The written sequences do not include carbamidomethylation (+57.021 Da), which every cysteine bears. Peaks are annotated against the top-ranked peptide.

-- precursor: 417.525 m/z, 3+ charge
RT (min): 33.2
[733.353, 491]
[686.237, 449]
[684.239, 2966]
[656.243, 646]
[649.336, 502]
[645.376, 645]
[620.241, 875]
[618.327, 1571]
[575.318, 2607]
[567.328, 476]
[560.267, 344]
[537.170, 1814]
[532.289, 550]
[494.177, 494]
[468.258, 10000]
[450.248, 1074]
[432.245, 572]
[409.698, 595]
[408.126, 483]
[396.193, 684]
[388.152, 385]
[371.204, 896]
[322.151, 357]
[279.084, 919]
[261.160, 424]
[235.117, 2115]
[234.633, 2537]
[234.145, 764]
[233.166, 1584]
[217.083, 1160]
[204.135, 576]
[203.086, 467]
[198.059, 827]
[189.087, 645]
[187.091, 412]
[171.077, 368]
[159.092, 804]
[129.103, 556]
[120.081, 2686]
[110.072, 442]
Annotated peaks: 110.072 is imm. H; 120.081 is imm. F; 129.103 is y1-H2O; 234.145 is y2; 234.633 is y4++; 279.084 is b2; 322.151 is internal PHS; 371.204 is y3; 396.193 is p-CH4SO+++; 408.126 is b3; 450.248 is y4-H2O; 468.258 is y4; 537.170 is b4; 567.328 is y5; 620.241 is b5-CH4SO; 656.243 is a5; 684.239 is b5
Proposed peptide: M(+15.99)MEEFVPHSK (leaning, 75%); or MM(+15.99)EEFVPHSK (doubtful, 25%)
These differ only in where the modification sits.
Source protein: Nck-associated protein 1 (NCKAP1, Q9Y2A7) | Taxon: Homo sapiens | Measured neutral mass: 1249.553 Da

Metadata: This sample is of Homo sapiens origin. The digest was prepared with trypsin. The peptide ions were fragmented by HCD.